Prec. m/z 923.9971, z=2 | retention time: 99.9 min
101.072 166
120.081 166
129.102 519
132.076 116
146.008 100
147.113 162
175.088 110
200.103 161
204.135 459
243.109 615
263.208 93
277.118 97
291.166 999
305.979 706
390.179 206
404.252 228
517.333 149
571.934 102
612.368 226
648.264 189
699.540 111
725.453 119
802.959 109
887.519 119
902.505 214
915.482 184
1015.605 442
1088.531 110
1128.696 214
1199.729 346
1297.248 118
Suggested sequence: (carb)-AQFEEAIKQLEIISGK - 85%; another sequence or form - 15%
Mods: carbamylation on the N-terminus | Chemical formula: C82H135N21O27 | Precursor mass error: -2.2 ppm | Bonds covered: 12 of 15 | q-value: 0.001 | Measured neutral mass: 1845.980 Da
Assignments:
m/z 101.07: imm Q
m/z 120.08: imm F
m/z 129.10: y1-H2O
m/z 147.11: y1
m/z 204.14: y2
m/z 243.11: b2
m/z 277.12: int(FE)
m/z 291.17: y3
m/z 390.18: b3
m/z 404.25: y4
m/z 517.33: y5
m/z 648.26: b5
m/z 802.96: y14++
m/z 887.52: y8
m/z 915.48: prec-NH3++
m/z 1015.61: y9
m/z 1088.53: b9
m/z 1128.70: y10
m/z 1199.73: y11

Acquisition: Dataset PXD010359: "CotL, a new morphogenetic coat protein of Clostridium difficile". organism=Clostridioides difficile 630. Digestion: trypsin. Fragmentation was carried out by HCD, with Q Exactive HF as the instrument.